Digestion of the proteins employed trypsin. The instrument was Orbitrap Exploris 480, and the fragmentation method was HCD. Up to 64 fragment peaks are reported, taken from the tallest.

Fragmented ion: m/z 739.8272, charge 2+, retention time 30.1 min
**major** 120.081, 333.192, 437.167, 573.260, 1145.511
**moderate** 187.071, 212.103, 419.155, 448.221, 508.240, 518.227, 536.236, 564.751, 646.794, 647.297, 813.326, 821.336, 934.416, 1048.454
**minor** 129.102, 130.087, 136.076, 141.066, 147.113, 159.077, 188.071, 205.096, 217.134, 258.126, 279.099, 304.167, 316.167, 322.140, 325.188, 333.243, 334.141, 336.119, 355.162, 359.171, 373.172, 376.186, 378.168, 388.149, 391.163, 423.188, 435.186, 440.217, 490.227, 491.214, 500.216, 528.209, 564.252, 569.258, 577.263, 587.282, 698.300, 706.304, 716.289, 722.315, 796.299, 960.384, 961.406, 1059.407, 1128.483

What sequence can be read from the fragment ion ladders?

The precursor ion at m/z 739.8272 carries charge 2+, so its neutral mass is 1477.640 Da.

y ladder as read from the C-terminus, with water plus a proton (19.018) as the base:
y1 147.113: +128.095 = K
y2 333.192: +186.079 = W
y3 448.221: +115.029 = a mass that would fit D
y4 577.263: +129.042 = E
y5 706.304: +129.041 = E
y6 821.336: +115.032 = D
y7 934.416: +113.080 = L/I
y8 1048.454: +114.038 = N
y9 1145.511: +97.057 = P
Step from the final y ion to the whole peptide (MH+): 333.14 = possibly F + W (order not shown)

b ions: N-terminus first, starting mass one proton (1.007):
b? 187.071: +186.064 = possibly W, or A + D, or E + G (order not shown)
b? 334.141: +147.070 = F

Reading, N- to C-terminus: [186.064]FPNLDEE[115.029]WK (unresolved stretches are given as masses). Read L as L or I.

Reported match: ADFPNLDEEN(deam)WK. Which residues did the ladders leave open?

AD weighs 186.064, for the gap of 186.064.
N(deam) weighs 115.027, for the gap of 115.029.
Total: 1477.636 Da calculated, 1477.640 Da from the precursor.

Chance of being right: 99%
Annotation: 120.081 immonium F | 129.102 y1-H2O | 130.087 y1-NH3 | 147.113 y1 | 159.077 a2 | 187.071 b2 | 212.103 internal PN | 316.167 y2-NH3 | 325.188 internal PNL | 333.192 y2 | 334.141 b3 | 359.171 internal FPN | 440.217 internal PNLD | 448.221 y3 | 528.209 b5-NH3 | 564.252 y9-H2O 2+ | 564.751 y9-NH3 2+ | 569.258 internal PNLDE | 573.260 y9 2+ | 577.263 y4 | 646.794 y10 2+ | 647.297 y10 2+ 13C | 698.300 internal PNLDEE | 706.304 y5 | 821.336 y6 | 934.416 y7 | 1048.454 y8 | 1128.483 y9-NH3 | 1145.511 y9